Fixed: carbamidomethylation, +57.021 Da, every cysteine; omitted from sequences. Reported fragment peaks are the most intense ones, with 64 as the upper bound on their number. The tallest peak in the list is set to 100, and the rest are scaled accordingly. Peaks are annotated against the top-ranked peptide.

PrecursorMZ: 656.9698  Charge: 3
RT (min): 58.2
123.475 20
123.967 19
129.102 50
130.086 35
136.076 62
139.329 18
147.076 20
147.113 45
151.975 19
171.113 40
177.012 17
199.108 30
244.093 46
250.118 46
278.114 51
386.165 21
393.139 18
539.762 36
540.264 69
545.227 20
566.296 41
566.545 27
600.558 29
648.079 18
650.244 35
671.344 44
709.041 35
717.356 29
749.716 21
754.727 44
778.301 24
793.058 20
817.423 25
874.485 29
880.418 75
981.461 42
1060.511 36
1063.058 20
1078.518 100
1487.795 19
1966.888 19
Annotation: y1-H2O at 129.102, y1-NH3 at 130.086, Y immonium at 136.076, y1 at 147.113, int PT-CO at 171.113, int PT at 199.108, int DQ at 244.093, a2 at 250.118, b2 at 278.114, int QEQ at 386.165, b3 at 393.139, y9^2 at 539.762, b5 at 650.244, y6 at 717.356, b6 at 778.301, y7 at 880.418, y8 at 981.461, y9-H2O at 1060.511, y9 at 1078.518
Likeliest peptide: NYDQEQIPTYNNDNLK
Confidence: 99%
Alternative assignments: none found
Modified residues: none; Precursor mass error: +0.7 ppm; Matched intensity: 58%; Bonds covered: 9 of 15; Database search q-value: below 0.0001; Taxon: Trichoplusia ni; Measured neutral mass: 1967.888 Da

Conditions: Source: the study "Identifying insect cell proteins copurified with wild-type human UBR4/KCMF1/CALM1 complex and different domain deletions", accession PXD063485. Sample source (organism): Trichoplusia ni. Experimental condition: strain: High Five cells; material: purified recombinant human UBR4/KCMF1/CALM1 complex with copurified insect proteins; extract: HisTrap affinity and size-exclusion purification. The digest was prepared with trypsin. How were the spectra acquired? On Orbitrap Exploris 480, using HCD.